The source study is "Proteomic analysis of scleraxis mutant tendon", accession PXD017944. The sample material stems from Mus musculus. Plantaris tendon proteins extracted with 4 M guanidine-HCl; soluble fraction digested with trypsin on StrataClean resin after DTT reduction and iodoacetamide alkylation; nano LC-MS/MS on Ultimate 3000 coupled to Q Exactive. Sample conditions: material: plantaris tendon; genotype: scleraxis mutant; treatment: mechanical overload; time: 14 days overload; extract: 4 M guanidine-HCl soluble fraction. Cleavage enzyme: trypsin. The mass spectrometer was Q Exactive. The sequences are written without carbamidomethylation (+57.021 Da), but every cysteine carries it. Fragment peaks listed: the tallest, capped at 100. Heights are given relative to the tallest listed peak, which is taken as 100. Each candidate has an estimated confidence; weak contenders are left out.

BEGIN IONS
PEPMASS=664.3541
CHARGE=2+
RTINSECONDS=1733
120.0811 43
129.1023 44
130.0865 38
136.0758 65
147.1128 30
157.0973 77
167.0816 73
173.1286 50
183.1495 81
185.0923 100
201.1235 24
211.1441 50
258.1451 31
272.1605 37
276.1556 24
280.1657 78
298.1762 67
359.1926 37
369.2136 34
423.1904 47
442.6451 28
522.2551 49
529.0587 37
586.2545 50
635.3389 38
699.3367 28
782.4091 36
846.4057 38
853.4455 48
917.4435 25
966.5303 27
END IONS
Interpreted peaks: 147.11 (y1 +K) | 276.16 (y2 +E) | 423.19 (y3 +M(ox)) | 586.25 (y4 +Y) | 699.34 (y5 +L) | 846.41 (y6 +F) | 917.44 (y7 +A) | 211.14 (b2 +LP) | 298.18 (b3 +S) | 129.10 (y1-H2O) | 130.09 (y1-NH3) | 258.15 (y2-H2O) | 359.19 (y3-CH4SO) | 522.26 (y4-CH4SO) | 635.34 (y5-CH4SO) | 782.41 (y6-CH4SO) | 853.45 (y7-CH4SO) | 966.53 (y8-CH4SO) | 280.17 (b3-H2O) | 183.15 (a2) | 157.10 (int(PS-CO)) | 167.08 (int(PS-H2O)) | 173.13 (int(SL-CO)) | 185.09 (int(PS)) | 201.12 (int(SL)) | 272.16 (int(SLA)) | 369.21 (int(PSLA)) | 120.08 (Imm-F) | 136.08 (Imm-Y)
Assignment: LPSLAFLYM(ox)EK (confident)
Calculated mass: 1326.6894 Da | Error: +3.2 ppm | Cleavages seen: 9 of 10 | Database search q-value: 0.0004 | Protein: Prolargin (Prelp, Q9JK53) | Protein's organism: Mus musculus | Residues the ladder does not order: L1-P2